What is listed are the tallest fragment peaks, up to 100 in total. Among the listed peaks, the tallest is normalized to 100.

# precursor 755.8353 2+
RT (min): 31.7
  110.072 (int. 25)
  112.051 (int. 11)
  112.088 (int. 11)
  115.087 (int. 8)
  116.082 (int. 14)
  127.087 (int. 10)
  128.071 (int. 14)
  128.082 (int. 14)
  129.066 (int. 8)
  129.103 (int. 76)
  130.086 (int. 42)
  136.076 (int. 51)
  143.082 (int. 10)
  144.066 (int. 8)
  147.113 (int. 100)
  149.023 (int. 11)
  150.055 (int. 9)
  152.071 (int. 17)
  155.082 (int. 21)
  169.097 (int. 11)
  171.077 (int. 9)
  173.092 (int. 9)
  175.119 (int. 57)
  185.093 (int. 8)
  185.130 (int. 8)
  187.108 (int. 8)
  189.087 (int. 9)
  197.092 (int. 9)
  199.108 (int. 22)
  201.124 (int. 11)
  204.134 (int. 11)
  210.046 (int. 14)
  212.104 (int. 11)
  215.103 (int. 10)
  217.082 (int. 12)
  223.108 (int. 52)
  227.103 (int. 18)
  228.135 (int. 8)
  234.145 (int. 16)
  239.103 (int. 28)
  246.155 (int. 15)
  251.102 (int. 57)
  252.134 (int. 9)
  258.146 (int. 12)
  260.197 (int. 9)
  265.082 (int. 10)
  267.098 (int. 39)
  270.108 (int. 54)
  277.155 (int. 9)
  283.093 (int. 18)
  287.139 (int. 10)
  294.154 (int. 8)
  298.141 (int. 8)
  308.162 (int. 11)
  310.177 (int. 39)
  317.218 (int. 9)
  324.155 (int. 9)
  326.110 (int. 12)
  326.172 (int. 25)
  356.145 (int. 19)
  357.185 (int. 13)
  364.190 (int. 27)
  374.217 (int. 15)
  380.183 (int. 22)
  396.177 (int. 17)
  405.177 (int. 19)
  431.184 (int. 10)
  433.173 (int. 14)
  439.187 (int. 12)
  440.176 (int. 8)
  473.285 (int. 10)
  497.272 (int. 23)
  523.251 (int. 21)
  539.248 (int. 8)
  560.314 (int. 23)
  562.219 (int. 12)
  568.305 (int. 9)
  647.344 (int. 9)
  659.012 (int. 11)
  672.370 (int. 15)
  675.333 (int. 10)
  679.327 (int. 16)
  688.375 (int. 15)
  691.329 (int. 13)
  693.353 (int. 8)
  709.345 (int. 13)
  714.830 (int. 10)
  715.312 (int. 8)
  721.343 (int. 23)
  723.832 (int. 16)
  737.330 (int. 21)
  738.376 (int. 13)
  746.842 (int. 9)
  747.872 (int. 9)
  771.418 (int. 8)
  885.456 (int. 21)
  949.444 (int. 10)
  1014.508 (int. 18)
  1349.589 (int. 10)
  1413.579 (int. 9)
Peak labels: 175.119 is y1, 246.155 is y2, 374.217 is y3, 473.285 is y4, 560.314 is y5, 688.375 is y6, 949.444 is y8, 155.082 is b2, 270.108 is b3, 433.173 is b4, 562.219 is b5, 357.185 is y3-NH3, 885.456 is y8-CH4SO, 127.087 is a2, 405.177 is a4, 723.832 is precursor-CH4SO^2, 746.842 is precursor-H2O^2, 112.088 is Imm-R-NH3, 136.076 is Imm-Y
Putative peptide: PGDYENM(+15.99)QSVQAR
Conf.: 99%
Theoretical neutral mass: 1509.6518 Da
Mass error: +2.8 ppm
Explained intensity: 23%
Backbone bonds with an ion: 10 of 12
Measured neutral mass: 1509.656 Da
Residues the ladder does not order: P1-G2, N6-M7

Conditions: The study's record names Caenorhabditis elegans and Homo sapiens. Cleavage enzyme: trypsin. MS instrument: Q Exactive HF | fragmentation: HCD.